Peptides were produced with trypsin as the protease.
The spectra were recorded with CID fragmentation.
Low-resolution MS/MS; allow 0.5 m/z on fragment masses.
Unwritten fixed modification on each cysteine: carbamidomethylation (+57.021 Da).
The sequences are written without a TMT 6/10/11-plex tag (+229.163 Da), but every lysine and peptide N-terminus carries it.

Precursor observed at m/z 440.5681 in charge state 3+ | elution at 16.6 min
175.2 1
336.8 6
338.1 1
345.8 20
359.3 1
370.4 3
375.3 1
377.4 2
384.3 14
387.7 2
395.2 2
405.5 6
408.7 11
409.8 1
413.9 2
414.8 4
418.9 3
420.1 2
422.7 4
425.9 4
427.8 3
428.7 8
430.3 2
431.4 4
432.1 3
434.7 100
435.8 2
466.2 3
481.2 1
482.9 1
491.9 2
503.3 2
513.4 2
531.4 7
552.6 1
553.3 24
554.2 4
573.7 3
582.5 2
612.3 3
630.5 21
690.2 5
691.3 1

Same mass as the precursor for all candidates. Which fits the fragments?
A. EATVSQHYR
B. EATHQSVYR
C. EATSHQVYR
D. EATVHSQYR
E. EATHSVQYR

The answer is D.

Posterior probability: 0.99
Identified fragments: 466.2 = y3; 553.3 = y4; 690.2 = y5; 345.8 = y5++; 531.4 = b3; 630.5 = b4; 384.3 = b5++; 427.8 = b6++; 491.9 = b7++; 434.7 = precursor-H2O+++; 554.2 = y4 isotope; 691.3 = y5 isotope